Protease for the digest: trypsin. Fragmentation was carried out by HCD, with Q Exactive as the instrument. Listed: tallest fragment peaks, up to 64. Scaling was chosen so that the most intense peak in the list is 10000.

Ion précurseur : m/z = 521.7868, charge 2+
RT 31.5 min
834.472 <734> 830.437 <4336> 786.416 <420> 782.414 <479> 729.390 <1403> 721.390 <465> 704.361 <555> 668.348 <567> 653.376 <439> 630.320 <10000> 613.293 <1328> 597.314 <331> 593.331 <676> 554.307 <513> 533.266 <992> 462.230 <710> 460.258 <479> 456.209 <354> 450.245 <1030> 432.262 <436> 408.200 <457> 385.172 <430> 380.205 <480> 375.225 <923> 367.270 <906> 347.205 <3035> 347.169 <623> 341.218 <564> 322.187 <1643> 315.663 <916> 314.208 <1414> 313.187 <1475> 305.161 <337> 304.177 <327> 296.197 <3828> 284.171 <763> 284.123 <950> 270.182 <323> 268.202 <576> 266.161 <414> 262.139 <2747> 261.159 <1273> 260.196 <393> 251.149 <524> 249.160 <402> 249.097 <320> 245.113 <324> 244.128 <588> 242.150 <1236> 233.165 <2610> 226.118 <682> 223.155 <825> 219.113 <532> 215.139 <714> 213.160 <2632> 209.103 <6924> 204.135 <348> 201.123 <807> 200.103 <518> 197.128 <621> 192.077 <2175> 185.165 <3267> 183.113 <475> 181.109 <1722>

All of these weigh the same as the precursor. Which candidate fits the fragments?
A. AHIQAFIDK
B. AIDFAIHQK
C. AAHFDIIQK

Answer: A

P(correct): 0.99
Annotated peaks:
181.109: a2
209.103: b2
244.128: y2-H2O
245.113: y2-NH3
262.139: y2
304.177: b3-H2O
313.187: IQA internal
322.187: b3
347.169: QAF internal
375.225: y3
450.245: b4
460.258: IQAF internal
593.331: y5
668.348: b6
704.361: y6-NH3
721.390: y6
834.472: y7